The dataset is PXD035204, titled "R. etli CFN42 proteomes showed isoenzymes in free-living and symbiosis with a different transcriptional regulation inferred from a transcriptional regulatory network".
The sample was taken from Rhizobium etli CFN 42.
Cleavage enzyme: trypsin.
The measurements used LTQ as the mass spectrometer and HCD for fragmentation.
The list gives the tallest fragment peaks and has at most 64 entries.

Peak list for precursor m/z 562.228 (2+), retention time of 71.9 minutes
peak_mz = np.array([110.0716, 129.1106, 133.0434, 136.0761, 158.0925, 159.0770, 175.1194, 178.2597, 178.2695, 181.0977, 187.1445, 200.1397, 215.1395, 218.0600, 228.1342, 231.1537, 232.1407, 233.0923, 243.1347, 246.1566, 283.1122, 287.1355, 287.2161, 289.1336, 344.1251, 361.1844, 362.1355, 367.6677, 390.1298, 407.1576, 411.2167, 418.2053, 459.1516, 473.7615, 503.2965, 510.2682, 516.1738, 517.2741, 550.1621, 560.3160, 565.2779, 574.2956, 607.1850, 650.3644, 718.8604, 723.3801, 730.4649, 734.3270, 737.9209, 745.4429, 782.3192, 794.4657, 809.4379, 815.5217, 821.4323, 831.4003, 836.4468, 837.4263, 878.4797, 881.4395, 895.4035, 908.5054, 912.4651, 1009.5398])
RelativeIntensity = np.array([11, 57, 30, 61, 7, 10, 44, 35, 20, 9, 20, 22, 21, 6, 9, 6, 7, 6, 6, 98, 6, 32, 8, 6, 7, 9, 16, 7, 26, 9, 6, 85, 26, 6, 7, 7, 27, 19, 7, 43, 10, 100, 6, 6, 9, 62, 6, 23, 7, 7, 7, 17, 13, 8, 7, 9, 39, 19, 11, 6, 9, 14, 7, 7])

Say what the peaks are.
574.30 y6 | 246.16 y2 | 418.21 y4 | 136.08 Y immonium | 175.12 y1 | 133.04 C(cam) immonium | 390.13 b3 | 734.33 y7 | 517.27 y5 | 362.14 a3 | 361.18 y3 | 550.16 b4 | 367.67 y7 2+ | 158.09 y1-NH3 | 607.19 b5 | 218.06 int C[Carbamidomethyl]G

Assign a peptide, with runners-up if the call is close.
[Gln->pyro-Glu]-QDYC[Carbamidomethyl]GVGDAR 99%

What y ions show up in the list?
y1, y2, y3, y4, y5, y6 and y7.

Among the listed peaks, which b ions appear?
b3, b4 and b5.